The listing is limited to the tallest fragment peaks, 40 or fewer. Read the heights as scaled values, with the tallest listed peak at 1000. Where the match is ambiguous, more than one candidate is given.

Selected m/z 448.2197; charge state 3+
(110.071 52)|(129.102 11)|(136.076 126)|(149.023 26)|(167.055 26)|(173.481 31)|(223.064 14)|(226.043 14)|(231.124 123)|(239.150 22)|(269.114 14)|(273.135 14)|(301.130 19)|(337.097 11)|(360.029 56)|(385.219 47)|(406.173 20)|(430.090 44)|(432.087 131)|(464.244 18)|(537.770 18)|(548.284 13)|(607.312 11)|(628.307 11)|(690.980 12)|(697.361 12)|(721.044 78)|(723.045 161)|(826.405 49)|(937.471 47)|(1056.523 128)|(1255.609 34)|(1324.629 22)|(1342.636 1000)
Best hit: [+42.0106]-SVRYSSSKHYS (confidence 99%)
Modified residues: acetylation on the N-terminus | Theoretical neutral mass: 1341.6313 Da | Explained intensity: 61% | Bonds covered: 4 of 10 | Protein match: Keratin, type I cytoskeletal 10 (KRT10, P13645) | Residues: 2-12 | Precursor neutral mass: 1341.637 Da | Order taken from the database: S1-R3, S5-K8, Y10-S11
Fragment matches: [(110.07, "H immonium"), (136.08, "Y immonium"), (269.11, "y2"), (385.22, "b3"), (406.17, "y3"), (537.77, "b9^2"), (548.28, "b4"), (937.47, "b8"), (1056.52, "b9-H2O"), (1342.64, "p")]

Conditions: The biological material was derived from Homo sapiens. The sample: run type: fraction series; strain: SK-N-MC expressing HLA-A*02:01; material: cells; health: Ewing sarcoma; treatment: untreated; extract: HLA class I peptides (bb7.2 immunoprecipitation); fraction: 7. Sample preparation did not include digestion with a protease. Acquired on Orbitrap Fusion.